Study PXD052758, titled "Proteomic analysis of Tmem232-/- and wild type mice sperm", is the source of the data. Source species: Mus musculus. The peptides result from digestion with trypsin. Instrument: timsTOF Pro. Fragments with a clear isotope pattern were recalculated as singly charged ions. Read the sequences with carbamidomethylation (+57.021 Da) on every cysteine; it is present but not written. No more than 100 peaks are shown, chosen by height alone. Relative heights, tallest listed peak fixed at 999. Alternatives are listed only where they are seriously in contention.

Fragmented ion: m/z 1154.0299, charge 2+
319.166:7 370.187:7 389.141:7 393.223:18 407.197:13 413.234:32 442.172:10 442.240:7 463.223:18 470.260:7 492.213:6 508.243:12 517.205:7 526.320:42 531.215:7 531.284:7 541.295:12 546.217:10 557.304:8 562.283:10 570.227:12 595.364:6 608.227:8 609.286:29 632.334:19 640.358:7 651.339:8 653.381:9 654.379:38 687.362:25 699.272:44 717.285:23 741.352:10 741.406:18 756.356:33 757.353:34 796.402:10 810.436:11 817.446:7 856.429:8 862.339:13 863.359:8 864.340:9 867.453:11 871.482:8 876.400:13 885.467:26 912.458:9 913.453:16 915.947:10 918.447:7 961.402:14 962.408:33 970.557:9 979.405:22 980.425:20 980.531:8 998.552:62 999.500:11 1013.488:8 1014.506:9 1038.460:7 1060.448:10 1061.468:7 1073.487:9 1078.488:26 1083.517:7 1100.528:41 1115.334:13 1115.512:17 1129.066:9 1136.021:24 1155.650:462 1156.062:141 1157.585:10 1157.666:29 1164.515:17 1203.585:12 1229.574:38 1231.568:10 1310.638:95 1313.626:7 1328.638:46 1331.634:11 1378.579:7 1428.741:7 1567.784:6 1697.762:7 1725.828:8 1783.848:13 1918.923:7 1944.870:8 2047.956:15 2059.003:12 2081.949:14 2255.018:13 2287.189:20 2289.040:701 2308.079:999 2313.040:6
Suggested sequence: W[Oxidation]GEAGAEYVVESTGVFTTMEK (0.40)
Precursor neutral mass: 2306.045 Da
Assignments: 407.197 -> y3, 508.243 -> y4, 609.286 -> y5, 756.356 -> y6, 912.458 -> y8, 1013.488 -> y9, 1100.528 -> y10, 1229.574 -> y11, 1328.638 -> y12, 1918.923 -> y18, 2047.956 -> y19, 389.141 -> b3, 517.205 -> b5, 717.285 -> b7, 979.405 -> b9, 1078.488 -> b10, 1083.517 -> y10-NH3, 1310.638 -> y12-H2O, 442.172 -> b4-H2O, 570.227 -> b6-H2O, 699.272 -> b7-H2O, 862.339 -> b8-H2O, 961.402 -> b9-H2O